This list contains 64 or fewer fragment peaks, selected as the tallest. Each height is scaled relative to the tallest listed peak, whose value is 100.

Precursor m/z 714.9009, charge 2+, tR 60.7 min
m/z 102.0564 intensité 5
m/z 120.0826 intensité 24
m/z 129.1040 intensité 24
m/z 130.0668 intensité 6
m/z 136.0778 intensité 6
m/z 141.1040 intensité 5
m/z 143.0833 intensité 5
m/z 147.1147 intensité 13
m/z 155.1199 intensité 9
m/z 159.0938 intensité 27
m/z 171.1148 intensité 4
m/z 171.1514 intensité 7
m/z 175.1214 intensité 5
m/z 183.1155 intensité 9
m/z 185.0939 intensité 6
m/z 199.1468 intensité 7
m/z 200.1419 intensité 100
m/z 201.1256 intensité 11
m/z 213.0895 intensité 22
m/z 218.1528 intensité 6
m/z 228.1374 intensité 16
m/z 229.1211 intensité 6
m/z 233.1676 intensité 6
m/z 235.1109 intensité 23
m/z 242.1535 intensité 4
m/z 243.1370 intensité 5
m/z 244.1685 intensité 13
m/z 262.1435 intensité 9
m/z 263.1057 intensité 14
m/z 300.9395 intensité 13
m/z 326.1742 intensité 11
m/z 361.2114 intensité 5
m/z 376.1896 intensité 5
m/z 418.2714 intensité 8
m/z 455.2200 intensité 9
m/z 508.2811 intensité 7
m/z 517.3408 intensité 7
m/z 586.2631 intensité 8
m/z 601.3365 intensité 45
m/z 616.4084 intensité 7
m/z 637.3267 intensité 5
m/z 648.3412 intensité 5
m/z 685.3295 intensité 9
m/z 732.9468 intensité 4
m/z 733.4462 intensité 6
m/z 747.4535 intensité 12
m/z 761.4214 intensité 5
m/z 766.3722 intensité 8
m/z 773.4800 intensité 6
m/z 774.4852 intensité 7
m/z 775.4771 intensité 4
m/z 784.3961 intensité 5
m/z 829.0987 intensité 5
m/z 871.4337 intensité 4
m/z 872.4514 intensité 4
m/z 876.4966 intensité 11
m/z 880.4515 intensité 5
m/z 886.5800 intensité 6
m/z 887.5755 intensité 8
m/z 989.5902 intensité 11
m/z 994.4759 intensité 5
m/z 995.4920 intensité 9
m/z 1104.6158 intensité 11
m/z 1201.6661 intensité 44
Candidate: NIPDLEMVVSIAK
Certainty: near certain
PTMs: none; Precursor error: +12.5 ppm; Matched intensity: 58%; Bond coverage: 10 of 12; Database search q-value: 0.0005; Protein's organism: Carnobacterium maltaromaticum; Observed mass: 1427.787 Da
Peak assignments: imm(E) = 102.0564 | y1-H2O = 129.1040 | y1 = 147.1147 | internal VV-CO = 171.1514 | internal PD-CO = 185.0939 | internal VV = 199.1468 | a2 = 200.1419 | y2-NH3 = 201.1256 | internal PD = 213.0895 | y2 = 218.1528 | b2 = 228.1374 | internal DL = 229.1211 | internal LE = 243.1370 | internal IPD = 326.1742 | y4 = 418.2714 | internal PDLE = 455.2200 | y5 = 517.3408 | internal PDLEM = 586.2631 | y11(2+) = 601.3365 | y6 = 616.4084 | internal PDLEMV = 685.3295 | y7 = 747.4535 | y8 = 876.4966 | y9 = 989.5902 | y10 = 1104.6158 | y11 = 1201.6661
Looks chimeric with: DFIKPGITSWDIEEFVDK [z=3] - y2 = 262.1435 | b2 = 263.1057 | y3 = 361.2114 | b3 = 376.1896 | y4 = 508.2811 | y5 = 637.3267 | y6 = 766.3722

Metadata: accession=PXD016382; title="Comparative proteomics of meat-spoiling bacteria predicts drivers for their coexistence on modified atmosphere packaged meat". Sample conditions: material: bacterial cells; medium: meat simulation medium; time: exponential growth phase. Proteolysis: trypsin. Setup: Q Exactive HF-X, HCD.